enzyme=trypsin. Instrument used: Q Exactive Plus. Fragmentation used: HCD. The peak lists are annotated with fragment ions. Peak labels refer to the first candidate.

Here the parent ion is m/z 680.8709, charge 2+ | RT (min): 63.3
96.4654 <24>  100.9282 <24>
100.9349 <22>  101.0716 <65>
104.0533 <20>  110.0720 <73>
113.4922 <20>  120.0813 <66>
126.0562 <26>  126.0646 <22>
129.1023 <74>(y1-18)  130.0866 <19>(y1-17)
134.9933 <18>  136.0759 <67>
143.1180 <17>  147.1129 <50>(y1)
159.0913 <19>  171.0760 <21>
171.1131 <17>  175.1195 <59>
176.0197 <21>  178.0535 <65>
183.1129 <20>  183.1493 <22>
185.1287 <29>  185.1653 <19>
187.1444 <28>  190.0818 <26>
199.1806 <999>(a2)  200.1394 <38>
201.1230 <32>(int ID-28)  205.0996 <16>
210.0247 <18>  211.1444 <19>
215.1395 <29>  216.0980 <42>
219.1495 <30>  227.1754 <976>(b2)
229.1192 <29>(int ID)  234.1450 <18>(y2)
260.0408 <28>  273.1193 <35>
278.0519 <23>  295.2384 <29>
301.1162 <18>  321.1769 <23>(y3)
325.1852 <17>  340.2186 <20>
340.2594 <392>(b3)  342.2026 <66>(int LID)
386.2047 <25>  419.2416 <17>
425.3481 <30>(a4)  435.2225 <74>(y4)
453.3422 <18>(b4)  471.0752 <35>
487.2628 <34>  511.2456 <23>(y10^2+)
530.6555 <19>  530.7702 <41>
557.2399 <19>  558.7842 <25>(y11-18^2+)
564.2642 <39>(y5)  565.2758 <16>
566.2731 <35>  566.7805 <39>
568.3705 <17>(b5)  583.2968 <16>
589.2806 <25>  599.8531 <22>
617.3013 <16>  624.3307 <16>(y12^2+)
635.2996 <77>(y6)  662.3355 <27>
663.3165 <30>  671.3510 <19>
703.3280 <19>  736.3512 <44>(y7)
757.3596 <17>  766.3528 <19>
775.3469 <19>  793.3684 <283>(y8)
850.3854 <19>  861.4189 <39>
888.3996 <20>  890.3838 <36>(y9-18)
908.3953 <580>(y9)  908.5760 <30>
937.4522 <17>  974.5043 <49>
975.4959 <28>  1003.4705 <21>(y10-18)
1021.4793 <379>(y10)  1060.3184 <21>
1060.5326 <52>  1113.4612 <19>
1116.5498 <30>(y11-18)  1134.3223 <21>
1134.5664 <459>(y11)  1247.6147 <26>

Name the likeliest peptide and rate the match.
IILIDGTAENSSK
ID confidence: confident, 99%

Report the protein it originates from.
Zbp-1 (WBGene00275882, A0A2A6BAX8, Pristionchus pacificus), residues 147 to 159.